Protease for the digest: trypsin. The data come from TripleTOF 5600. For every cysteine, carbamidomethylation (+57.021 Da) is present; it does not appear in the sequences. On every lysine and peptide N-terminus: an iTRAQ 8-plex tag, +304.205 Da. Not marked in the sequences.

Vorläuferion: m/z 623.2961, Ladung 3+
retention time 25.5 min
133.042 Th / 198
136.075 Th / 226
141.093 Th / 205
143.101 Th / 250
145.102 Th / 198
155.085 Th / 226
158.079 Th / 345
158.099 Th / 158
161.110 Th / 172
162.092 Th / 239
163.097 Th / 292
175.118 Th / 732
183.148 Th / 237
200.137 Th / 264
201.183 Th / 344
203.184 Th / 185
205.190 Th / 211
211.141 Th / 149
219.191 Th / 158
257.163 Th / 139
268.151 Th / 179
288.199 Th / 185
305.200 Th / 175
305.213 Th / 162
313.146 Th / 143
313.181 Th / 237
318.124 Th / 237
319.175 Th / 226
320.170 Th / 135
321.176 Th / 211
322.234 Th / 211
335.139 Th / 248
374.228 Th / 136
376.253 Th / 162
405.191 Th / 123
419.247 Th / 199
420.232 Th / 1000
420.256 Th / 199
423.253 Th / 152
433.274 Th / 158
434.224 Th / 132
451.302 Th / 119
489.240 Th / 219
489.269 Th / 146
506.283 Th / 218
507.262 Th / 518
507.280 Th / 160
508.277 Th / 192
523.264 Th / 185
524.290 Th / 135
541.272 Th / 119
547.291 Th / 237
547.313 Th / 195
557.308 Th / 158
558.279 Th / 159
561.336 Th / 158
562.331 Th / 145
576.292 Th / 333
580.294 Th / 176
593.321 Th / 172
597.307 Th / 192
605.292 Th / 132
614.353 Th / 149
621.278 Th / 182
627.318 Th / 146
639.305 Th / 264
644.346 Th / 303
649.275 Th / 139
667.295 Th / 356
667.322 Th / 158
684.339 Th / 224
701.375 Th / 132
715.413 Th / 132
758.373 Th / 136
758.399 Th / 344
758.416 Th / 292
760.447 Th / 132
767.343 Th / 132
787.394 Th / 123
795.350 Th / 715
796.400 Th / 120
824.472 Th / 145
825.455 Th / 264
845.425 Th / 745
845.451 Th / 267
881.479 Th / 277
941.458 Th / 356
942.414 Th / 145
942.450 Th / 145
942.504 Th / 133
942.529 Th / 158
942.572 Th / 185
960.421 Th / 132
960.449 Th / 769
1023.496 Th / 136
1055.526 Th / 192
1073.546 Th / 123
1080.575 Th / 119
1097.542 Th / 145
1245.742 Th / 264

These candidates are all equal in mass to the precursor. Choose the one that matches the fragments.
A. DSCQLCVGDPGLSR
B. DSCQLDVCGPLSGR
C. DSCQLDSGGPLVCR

Chosen: C (DSCQLDSGGPLVCR).

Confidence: firm
Ions assigned: 133.042 [imm(C(cam))], 175.118 [y1+], 305.213 [intact tag], 318.124 [y2-NH3+], 420.232 [b1+], 434.224 [y3+], 489.269 [b2-H2O+], 507.280 [b2+], 547.313 [y4+], 627.318 [y5-NH3+], 639.305 [a3+], 644.346 [y5+], 667.295 [b3+], 684.339 [y6-NH3+], 701.375 [y6+], 758.399 [y7+], 795.350 [b4+], 845.425 [y8+], 942.450 [y9-H2O+], 960.449 [y9+], 1055.526 [y10-H2O+], 1073.546 [y10+]